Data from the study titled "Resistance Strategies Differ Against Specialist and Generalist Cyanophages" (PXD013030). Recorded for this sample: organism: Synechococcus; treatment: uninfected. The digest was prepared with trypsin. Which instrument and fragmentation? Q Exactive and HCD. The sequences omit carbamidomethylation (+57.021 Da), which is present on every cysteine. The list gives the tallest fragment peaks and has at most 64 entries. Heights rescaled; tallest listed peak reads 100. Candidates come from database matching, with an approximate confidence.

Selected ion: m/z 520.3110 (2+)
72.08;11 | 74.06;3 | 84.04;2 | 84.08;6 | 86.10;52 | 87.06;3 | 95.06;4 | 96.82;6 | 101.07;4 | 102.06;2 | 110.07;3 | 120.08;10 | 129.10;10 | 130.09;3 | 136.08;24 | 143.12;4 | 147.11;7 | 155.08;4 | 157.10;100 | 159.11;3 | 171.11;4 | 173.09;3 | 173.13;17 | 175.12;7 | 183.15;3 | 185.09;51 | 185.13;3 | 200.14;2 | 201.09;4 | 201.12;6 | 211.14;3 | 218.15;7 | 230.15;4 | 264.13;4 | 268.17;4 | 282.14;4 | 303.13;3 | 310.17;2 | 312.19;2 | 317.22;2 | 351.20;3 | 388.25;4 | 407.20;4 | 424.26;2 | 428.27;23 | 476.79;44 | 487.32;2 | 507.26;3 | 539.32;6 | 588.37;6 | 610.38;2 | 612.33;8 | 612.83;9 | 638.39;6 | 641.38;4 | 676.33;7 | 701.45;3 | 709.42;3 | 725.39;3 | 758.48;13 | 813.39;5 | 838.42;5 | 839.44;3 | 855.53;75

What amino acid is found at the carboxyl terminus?
K, lysine.

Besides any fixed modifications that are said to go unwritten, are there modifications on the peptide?
No, none to report.

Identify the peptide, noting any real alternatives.
SPPGLTVAVAK
P(correct): 99%

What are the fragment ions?
147.11: y1, 218.15: y2, 317.22: y3, 388.25: y4, 487.32: y5, 588.37: y6, 701.45: y7, 758.48: y8, 855.53: y9, 428.27: y9^2, 476.79: y10^2, 185.09: b2, 282.14: b3, 129.10: y1-H2O, 130.09: y1-NH3, 200.14: y2-H2O, 201.12: y2-NH3, 264.13: b3-H2O, 157.10: a2, 143.12: internal GL-CO, 155.08: internal PG, 171.11: internal GL, 268.17: internal PGL, 539.32: internal PGLTVA, 72.08: immonium V, 74.06: immonium T, 84.08: immonium K-NH3, 86.10: immonium L/I

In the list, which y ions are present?
y1, y2, y3, y4, y5, y6, y7, y8, y9 and y10.

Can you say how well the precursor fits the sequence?
Error in ppm: +0.1 (calculated m/z 520.3109).

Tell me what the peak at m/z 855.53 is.
m/z 855.53 is labelled y9, which refers to the last 9 residues (PGLTVAVAK), charge 1+.

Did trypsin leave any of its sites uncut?
No missed cleavages.